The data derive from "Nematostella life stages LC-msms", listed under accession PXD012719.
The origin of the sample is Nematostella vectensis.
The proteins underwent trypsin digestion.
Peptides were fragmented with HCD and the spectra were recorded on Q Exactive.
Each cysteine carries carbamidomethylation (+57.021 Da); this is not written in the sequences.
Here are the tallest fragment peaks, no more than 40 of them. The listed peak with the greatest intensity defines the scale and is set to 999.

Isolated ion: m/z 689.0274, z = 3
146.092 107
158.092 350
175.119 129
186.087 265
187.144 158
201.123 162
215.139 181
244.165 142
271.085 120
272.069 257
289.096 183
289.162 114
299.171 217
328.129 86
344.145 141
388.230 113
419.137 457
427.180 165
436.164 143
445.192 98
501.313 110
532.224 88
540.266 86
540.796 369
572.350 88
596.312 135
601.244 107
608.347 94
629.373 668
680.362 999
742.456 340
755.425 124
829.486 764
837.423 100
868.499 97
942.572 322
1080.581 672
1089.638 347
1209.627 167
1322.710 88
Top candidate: NALDDLTLEPDIFHLNPK
P(correct): 0.99
Runners-up: -
Calculated mass: 2064.0528 Da | Precursor mass error: +3.7 ppm | Bond coverage: 9 of 17 | Source protein: Choline/carnitine acyltransferase domain-containing protein (NEMVEDRAFT_v1g167183, A7S6T0) | Location: 176-193 | Organism: Nematostella vectensis | Precursor neutral mass: 2064.060 Da
Ions assigned: {"1080.581": "y9", "540.796": "y9^2", "158.092": "a2", "186.087": "b2", "299.171": "b3", "1209.627": "y10", "244.165": "y2", "344.145": "int. LDD", "596.312": "y10-H2O^2", "755.425": "y6", "445.192": "int. DDLT", "868.499": "y7", "608.347": "y5", "1322.710": "y11"}